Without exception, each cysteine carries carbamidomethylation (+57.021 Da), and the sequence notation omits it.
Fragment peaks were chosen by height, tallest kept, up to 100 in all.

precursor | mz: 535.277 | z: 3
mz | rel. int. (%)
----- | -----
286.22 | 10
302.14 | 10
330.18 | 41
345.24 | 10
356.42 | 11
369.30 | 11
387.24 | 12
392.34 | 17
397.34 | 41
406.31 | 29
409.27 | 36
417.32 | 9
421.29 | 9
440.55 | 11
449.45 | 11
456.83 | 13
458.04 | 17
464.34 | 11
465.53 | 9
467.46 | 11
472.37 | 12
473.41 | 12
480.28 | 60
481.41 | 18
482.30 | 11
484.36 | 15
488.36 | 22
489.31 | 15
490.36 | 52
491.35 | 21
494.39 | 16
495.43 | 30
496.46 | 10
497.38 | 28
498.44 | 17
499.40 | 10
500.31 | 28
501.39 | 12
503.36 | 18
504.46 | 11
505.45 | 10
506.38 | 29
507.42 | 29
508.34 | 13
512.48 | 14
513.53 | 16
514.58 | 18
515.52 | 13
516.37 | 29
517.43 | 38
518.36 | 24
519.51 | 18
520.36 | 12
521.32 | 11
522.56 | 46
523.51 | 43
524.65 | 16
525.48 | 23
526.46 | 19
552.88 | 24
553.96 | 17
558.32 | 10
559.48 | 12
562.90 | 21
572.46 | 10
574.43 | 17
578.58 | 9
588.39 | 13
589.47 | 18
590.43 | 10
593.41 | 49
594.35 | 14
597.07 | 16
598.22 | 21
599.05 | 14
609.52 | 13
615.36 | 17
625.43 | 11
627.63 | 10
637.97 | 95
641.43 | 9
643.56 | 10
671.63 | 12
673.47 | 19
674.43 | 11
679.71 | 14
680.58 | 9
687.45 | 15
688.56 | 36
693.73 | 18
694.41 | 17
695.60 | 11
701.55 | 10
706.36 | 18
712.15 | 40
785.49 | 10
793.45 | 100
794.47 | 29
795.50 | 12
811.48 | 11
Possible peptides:
1) [+42.0106]-DATGIDPVSLIAFDK 0.80
Fragment ions: 302.14: a3, 330.18: b3, 387.24: b4, 397.34: y7++, 409.27: y3, 480.28: y4, 481.41: y4 isotope, 495.43: y9++, 500.31: b5, 501.39: b5 isotope, 552.88: y10++, 593.41: y5, 594.35: y5 isotope, 609.52: y11++, 615.36: b6, 637.97: y12++, 688.56: y13++, 706.36: y6, 793.45: y7, 794.47: y7 isotope, 811.48: b8

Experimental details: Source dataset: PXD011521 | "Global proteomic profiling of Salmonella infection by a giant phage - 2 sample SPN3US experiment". Peptides were generated by digestion with trypsin. Tandem mass spectra were obtained on LTQ Orbitrap Velos. Fragment masses are of low resolution, good to about 0.5 m/z.